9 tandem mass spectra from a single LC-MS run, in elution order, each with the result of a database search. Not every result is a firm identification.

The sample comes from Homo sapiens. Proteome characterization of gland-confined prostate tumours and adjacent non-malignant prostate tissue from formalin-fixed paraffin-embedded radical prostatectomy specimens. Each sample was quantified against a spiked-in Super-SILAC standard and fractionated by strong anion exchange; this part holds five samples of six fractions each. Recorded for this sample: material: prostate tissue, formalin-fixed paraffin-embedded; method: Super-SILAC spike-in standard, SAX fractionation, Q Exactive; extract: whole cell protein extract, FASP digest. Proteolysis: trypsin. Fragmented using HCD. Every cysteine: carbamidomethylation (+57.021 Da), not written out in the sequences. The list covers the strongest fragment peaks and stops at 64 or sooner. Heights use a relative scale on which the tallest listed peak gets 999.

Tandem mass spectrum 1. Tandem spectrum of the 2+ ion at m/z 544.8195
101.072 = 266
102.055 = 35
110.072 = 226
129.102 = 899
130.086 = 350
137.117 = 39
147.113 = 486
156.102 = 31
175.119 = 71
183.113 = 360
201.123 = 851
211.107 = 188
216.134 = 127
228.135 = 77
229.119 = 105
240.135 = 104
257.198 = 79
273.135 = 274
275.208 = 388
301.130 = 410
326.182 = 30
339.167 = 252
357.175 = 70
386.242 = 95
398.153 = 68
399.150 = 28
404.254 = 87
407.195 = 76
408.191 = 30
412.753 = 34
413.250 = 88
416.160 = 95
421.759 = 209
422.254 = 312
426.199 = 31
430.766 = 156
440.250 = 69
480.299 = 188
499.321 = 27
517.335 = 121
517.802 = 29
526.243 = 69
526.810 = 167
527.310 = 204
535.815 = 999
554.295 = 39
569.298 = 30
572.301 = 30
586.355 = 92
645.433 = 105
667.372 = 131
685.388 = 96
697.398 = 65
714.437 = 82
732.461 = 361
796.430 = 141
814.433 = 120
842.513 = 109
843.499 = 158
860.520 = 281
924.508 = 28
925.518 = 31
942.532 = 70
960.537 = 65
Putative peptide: EVQSKIEKK, 0.99
Fragment annotation: 101.072 is immonium Q; 102.055 is a_1; 129.102 is y_1-H2O; 130.086 is y_1-NH3; 147.113 is y_1; 201.123 is a_2; 211.107 is b_2-H2O; 216.134 is internal-SK; 228.135 is internal-VQ; 229.119 is b_2; 257.198 is y_2-H2O; 275.208 is y_2; 339.167 is b_3-H2O; 357.175 is b_3; 386.242 is y_3-H2O; 404.254 is y_3; 421.759 is y_7-H2O++; 422.254 is y_7-NH3++; 426.199 is b_4-H2O; 430.766 is y_7++; 480.299 is y_8++; 499.321 is y_4-H2O; 517.335 is y_4; 535.815 is prec-H2O++; 554.295 is b_5-H2O; 572.301 is b_5; 645.433 is y_5; 667.372 is b_6-H2O; 685.388 is b_6; 732.461 is y_6; 796.430 is b_7-H2O; 814.433 is b_7; 842.513 is y_7-H2O; 843.499 is y_7-NH3; 860.520 is y_7; 924.508 is b_8-H2O; 925.518 is b_8-H2O isotope; 942.532 is b_8

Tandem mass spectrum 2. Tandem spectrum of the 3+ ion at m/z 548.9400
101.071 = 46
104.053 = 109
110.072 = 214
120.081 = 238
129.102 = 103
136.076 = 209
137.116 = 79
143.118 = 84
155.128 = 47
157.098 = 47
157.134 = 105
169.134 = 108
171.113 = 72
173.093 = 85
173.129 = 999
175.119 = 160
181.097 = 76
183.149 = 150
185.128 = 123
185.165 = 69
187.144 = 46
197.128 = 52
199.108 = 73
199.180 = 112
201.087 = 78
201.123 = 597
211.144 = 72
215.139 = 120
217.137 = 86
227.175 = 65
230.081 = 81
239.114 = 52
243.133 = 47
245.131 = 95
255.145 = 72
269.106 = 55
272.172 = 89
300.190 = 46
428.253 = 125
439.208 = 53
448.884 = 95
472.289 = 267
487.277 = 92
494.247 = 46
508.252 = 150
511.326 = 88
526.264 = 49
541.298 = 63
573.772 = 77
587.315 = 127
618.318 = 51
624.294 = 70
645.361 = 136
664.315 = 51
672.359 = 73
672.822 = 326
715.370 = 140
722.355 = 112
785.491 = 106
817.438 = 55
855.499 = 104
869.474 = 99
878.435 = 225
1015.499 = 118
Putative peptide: SIVPTMHYQDSLPR with an M+1 precursor, 0.90
Fragment annotation: 101.071 is immonium Q; 104.053 is immonium M; 110.072 is immonium H; 136.076 is immonium Y; 169.134 is internal-VP-CO; 171.113 is internal-PT-CO; 173.129 is a_2; 175.119 is y_1; 181.097 is internal-PT-H2O; 183.149 is internal-LP-CO; 197.128 is internal-VP; 199.108 is internal-PT; 201.123 is b_2; 211.144 is internal-LP; 255.145 is y_2-NH3; 269.106 is internal-MH; 272.172 is y_2; 300.190 is b_3; 448.884 is y_11+++; 472.289 is y_4; 508.252 is y_8++; 573.772 is y_9++; 587.315 is y_5; 624.294 is y_10++; 664.315 is y_11-NH3++; 672.822 is y_11++; 715.370 is y_6; 722.355 is y_12++; 878.435 is y_7; 1015.499 is y_8

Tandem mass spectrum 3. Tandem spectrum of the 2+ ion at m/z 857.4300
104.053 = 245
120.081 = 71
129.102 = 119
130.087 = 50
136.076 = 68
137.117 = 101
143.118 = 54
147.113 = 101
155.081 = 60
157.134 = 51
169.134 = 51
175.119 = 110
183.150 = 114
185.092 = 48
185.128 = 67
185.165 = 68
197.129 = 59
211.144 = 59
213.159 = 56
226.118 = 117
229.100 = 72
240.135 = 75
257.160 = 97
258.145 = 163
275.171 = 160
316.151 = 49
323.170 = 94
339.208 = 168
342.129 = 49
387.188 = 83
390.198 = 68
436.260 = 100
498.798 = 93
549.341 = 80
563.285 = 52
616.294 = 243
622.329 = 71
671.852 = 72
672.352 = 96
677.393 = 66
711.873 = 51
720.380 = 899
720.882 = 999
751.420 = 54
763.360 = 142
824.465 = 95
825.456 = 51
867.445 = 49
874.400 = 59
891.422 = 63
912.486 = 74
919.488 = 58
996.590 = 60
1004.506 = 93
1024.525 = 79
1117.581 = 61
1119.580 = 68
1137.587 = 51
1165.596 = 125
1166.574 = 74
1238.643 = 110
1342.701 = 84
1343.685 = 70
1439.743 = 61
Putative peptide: AAMPPQIIQFPEDQK with an M+1 precursor, 0.65; or AAMPPQ[+0.9840]IIQFPEDQK, 0.25
The extra dalton could be deamidation or an isotope peak.
Fragment annotation under the best match: 104.053 is immonium M; 120.081 is immonium F; 129.102 is y_1-H2O; 130.087 is y_1-NH3; 147.113 is y_1; 257.160 is y_2-H2O; 258.145 is y_2-NH3; 275.171 is y_2; 323.170 is internal-PPQ; 342.129 is internal-PED; 390.198 is y_3; 549.341 is internal-PPQII; 616.294 is y_5; 671.852 is y_11++; 672.352 is y_11++ isotope; 677.393 is internal-PPQIIQ; 711.873 is y_12-NH3++; 720.380 is y_12++; 720.882 is y_12++ isotope; 763.360 is y_6; 874.400 is y_7-NH3; 891.422 is y_7; 1004.506 is y_8; 1117.581 is y_9; 1342.701 is y_11; 1439.743 is y_12

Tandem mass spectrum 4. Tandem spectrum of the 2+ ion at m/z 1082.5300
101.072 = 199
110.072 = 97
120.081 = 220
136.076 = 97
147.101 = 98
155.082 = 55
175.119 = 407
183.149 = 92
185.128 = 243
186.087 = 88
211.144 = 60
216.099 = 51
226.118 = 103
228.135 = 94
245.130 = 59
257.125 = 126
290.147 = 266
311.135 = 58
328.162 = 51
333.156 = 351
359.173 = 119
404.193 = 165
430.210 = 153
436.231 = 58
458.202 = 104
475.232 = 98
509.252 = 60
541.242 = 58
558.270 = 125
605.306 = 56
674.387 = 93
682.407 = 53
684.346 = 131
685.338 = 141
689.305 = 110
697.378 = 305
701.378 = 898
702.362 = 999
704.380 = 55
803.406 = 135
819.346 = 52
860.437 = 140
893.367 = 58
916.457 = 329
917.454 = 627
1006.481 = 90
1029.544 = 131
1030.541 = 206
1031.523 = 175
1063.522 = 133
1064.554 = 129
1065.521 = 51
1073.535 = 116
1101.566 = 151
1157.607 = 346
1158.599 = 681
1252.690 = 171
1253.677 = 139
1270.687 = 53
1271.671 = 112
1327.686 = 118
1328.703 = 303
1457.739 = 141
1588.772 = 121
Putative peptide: FGQAATMEGIGAIGGTPPAFN[+0.9840]R, 0.99
Fragment annotation: 101.072 is immonium Q; 120.081 is immonium F; 175.119 is y_1; 185.128 is internal-AI; 186.087 is internal-GQ; 216.099 is internal-GGT; 228.135 is internal-GIG; 257.125 is internal-GQA; 290.147 is y_2; 328.162 is internal-GQAA; 333.156 is b_3; 404.193 is b_4; 458.202 is b_5-NH3; 475.232 is b_5; 558.270 is b_6-H2O; 605.306 is y_5; 685.338 is y_6-NH3; 689.305 is b_7-H2O; 702.362 is y_6; 803.406 is y_7; 819.346 is b_8-NH3; 860.437 is y_8; 893.367 is b_9; 916.457 is y_19++; 917.454 is y_9; 1006.481 is b_10; 1030.541 is y_10; 1073.535 is prec-H2O++; 1101.566 is y_11; 1158.599 is y_12; 1253.677 is y_13-H2O; 1271.671 is y_13; 1328.703 is y_14; 1457.739 is y_15; 1588.772 is y_16

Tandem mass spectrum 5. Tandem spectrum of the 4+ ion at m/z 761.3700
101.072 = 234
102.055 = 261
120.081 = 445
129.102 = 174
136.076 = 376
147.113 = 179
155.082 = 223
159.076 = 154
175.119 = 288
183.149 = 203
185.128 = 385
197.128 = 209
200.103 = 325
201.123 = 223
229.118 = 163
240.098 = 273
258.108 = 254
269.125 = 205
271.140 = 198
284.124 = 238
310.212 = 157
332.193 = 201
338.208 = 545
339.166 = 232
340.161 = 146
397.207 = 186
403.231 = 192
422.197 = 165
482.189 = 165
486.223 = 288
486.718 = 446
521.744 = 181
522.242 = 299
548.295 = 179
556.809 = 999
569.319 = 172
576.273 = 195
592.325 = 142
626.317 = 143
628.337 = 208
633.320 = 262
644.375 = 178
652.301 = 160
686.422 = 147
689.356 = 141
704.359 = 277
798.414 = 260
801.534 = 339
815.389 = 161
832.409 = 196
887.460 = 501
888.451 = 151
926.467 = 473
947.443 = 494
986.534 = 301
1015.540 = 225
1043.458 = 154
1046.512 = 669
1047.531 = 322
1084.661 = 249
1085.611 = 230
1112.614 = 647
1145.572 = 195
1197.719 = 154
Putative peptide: Q[+0.9840]QVEGTAQEAVSAAGAAAQQVVDQATEAGQK, 0.70; or QQ[+0.9840]VEGTAQEAVSAAGAAAQQVVDQATEAGQK, 0.15
The doubt is over which residue is modified.
Fragment annotation under the best match: 101.072 is immonium Q; 102.055 is a_1; 129.102 is y_1-H2O; 147.113 is y_1; 200.103 is internal-AAG; 240.098 is b_2-H2O; 258.108 is b_2; 271.140 is internal-AAQ; 332.193 is y_3; 339.166 is b_3-H2O; 403.231 is y_4; 486.223 is b_4; 633.320 is y_6; 704.359 is y_7; 815.389 is y_8-NH3; 832.409 is y_8; 947.443 is y_9; 1043.458 is b_10; 1046.512 is y_10; 1145.572 is y_11

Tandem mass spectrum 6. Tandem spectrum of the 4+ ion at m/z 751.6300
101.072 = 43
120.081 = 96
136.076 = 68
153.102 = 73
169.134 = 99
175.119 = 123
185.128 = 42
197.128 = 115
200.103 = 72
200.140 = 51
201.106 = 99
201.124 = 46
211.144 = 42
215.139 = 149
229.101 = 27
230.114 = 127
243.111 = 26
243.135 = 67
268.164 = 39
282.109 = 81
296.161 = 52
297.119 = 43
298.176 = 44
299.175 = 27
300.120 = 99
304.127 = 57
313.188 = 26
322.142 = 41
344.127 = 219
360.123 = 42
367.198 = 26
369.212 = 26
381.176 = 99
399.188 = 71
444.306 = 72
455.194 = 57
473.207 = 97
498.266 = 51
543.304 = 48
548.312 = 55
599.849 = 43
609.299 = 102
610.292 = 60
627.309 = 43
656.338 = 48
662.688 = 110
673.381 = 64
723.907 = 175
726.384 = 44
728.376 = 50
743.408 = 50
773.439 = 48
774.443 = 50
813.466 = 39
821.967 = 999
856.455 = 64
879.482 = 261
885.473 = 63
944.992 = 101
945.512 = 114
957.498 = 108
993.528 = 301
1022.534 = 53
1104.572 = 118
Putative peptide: ELAQNASSDTPMDPVTFIQTLPSDLRR with an M+1 precursor, 0.90
Fragment annotation: 101.072 is immonium Q; 120.081 is immonium F; 169.134 is internal-PV-CO; 175.119 is y_1; 185.128 is internal-LA; 197.128 is internal-PV; 200.103 is internal-AQ; 201.106 is internal-PM-CO; 201.124 is internal-VT; 211.144 is internal-LP; 215.139 is a_2; 229.101 is internal-PM; 230.114 is internal-QT; 243.111 is internal-QN; 243.135 is b_2; 282.109 is internal-PSD-H2O; 296.161 is b_3-H2O; 298.176 is internal-PVT; 300.120 is internal-PSD; 313.188 is internal-LAQ; 344.127 is internal-PMD; 444.306 is y_3; 543.304 is y_9++; 548.312 is y_14+++; 599.849 is y_10++; 609.299 is b_6-H2O; 610.292 is b_6-NH3; 627.309 is b_6; 662.688 is y_17+++; 673.381 is y_11++; 723.907 is y_12++; 726.384 is y_6-NH3; 743.408 is y_6; 773.439 is y_13++; 813.466 is y_14-NH3++; 821.967 is y_14++; 879.482 is y_15++; 944.992 is y_16++; 993.528 is y_17++

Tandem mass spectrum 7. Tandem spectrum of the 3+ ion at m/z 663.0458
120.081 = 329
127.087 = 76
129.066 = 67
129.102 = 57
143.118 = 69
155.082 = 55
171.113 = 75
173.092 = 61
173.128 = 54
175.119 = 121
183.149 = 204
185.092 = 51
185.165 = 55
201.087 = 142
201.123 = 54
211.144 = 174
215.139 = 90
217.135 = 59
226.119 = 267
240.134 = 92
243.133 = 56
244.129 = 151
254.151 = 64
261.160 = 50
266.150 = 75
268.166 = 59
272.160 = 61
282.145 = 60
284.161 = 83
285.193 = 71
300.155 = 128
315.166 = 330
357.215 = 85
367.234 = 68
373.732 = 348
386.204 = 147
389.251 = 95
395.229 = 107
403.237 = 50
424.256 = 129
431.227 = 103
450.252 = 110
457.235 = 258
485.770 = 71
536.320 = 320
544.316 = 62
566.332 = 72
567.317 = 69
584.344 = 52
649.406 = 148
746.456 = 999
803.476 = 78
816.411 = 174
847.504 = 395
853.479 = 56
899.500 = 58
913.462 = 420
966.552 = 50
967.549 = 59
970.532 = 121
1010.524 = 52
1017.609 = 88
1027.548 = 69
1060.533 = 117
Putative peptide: EAVLK[+43.0058]LSDAGITPLFLTR, 0.95
Fragment annotation: 120.081 is immonium F; 129.066 is internal-AG; 143.118 is internal-AV-CO; 171.113 is internal-AV; 173.092 is a_2; 173.128 is internal-LS-CO; 175.119 is y_1; 183.149 is internal-PL-CO; 201.087 is b_2; 201.123 is internal-LS; 211.144 is internal-PL; 215.139 is internal-IT; 261.160 is internal-LF; 272.160 is a_3; 282.145 is b_3-H2O; 284.161 is b_5-NH3++; 285.193 is internal-LK[+43.0058]; 300.155 is b_3; 373.732 is y_6++; 389.251 is y_3; 395.229 is b_4-H2O; 424.256 is y_7++; 536.320 is y_4; 566.332 is b_5-H2O; 567.317 is b_5-NH3; 584.344 is b_5; 649.406 is y_5; 746.456 is y_6; 847.504 is y_7; 1010.524 is b_10-NH3; 1017.609 is y_9; 1027.548 is b_10

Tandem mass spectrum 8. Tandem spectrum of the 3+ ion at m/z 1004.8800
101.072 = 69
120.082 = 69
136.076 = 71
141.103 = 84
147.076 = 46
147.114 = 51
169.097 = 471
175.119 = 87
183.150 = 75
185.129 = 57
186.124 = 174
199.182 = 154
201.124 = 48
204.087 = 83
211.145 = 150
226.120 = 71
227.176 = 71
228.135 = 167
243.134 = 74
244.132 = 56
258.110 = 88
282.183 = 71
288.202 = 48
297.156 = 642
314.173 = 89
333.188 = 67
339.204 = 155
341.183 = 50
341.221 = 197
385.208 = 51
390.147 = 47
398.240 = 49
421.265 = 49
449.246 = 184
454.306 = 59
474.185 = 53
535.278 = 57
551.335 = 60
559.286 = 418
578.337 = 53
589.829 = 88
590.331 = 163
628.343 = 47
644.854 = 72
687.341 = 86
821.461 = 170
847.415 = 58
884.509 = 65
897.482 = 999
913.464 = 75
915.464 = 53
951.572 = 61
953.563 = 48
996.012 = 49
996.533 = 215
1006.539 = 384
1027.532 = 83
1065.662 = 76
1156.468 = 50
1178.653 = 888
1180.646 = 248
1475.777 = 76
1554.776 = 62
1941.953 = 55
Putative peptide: IINLGPVMLISEEQPAQPALPIQPEGTR with an M+1 precursor, 0.85
Fragment annotation: 101.072 is immonium Q; 141.103 is internal-PA-CO; 169.097 is internal-PA; 175.119 is y_1; 183.150 is internal-LP-CO; 185.129 is internal-AL; 199.182 is a_2; 201.124 is internal-IS; 211.145 is internal-LP; 226.120 is internal-QP; 227.176 is b_2; 228.135 is internal-IN; 258.110 is internal-EQ; 282.183 is internal-PAL; 297.156 is internal-QPA; 333.188 is y_3; 339.204 is internal-PIQ; 341.221 is b_3; 398.240 is internal-INLG; 449.246 is y_8++; 454.306 is b_4; 474.185 is internal-SEEQ; 559.286 is y_5; 589.829 is y_11++; 590.331 is y_11++ isotope; 644.854 is y_12-H2O++; 687.341 is y_6; 821.461 is b_8-NH3; 897.482 is y_8; 951.572 is b_9; 1178.653 is y_11

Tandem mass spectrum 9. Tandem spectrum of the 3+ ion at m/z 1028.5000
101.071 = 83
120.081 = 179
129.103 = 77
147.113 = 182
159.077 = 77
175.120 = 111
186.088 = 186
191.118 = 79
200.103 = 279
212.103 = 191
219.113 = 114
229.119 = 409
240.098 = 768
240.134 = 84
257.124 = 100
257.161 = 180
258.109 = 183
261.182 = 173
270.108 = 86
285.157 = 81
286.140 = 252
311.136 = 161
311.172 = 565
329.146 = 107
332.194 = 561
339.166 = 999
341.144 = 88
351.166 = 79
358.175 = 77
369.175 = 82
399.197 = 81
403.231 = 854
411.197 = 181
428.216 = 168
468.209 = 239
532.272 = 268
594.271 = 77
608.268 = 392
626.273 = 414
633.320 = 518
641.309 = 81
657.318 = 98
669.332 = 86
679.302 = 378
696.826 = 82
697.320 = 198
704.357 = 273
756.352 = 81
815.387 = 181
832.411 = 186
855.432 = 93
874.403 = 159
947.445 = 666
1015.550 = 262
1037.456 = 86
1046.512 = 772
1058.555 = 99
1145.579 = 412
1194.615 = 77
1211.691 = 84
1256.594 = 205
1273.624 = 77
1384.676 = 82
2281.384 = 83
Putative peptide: [+42.0106]-QQVEGTAQEAVSAAGAAAQQVVDQATEAGQK, 0.90
Fragment annotation: 101.071 is immonium Q; 129.103 is y_1-H2O; 147.113 is y_1; 200.103 is internal-AAG; 240.098 is internal-EAG-H2O; 257.124 is internal-AGQ; 257.161 is y_2-H2O; 258.109 is internal-EAG; 286.140 is internal-VEG; 311.136 is internal-AQE-H2O; 329.146 is internal-AQE; 332.194 is y_3; 358.175 is internal-GTAQ; 399.197 is internal-AAQQ; 403.231 is y_4; 428.216 is internal-QEAV; 532.272 is y_5; 633.320 is y_6; 704.357 is y_7; 756.352 is b_7; 815.387 is y_8-NH3; 832.411 is y_8; 947.445 is y_9; 1046.512 is y_10; 1145.579 is y_11; 1384.676 is y_13-NH3